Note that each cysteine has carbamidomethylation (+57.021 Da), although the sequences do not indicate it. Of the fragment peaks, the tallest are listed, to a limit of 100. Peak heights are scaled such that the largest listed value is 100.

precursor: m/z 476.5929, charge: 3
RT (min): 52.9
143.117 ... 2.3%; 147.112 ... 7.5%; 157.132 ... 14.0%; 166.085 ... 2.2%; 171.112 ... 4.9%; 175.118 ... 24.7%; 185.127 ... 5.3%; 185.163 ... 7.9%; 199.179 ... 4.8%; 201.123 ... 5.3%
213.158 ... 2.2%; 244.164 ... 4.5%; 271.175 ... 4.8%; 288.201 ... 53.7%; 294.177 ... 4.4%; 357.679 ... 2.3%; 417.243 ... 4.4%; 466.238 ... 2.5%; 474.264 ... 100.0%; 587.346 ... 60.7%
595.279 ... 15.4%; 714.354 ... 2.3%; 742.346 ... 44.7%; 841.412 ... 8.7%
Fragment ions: [(175.118, "y1 +R"), (288.201, "y2 +I"), (417.243, "y3 +Q(+0.98)"), (474.264, "y4 +G"), (587.346, "y5 +L"), (294.177, "y5^2+"), (466.238, "b5"), (595.279, "b6 +E"), (742.346, "b7 +F"), (841.412, "b8 +V"), (271.175, "y2-17"), (714.354, "a7"), (143.117, "int(LG-28)"), (171.112, "int(LG)"), (185.163, "int(VL-28)"), (213.158, "int(VL)")]
First choice: AGTHVEFVLGQ(+0.98)IR
Probability: 99%
Modifications: deamidation on Q11 | Monoisotopic mass: 1426.7569 Da | Share of listed intensity explained: 88% | Residues the ladder does not order: A1-V5

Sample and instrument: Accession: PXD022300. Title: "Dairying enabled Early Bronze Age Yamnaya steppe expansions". Digested with trypsin. Spectrometer: Q Exactive HF.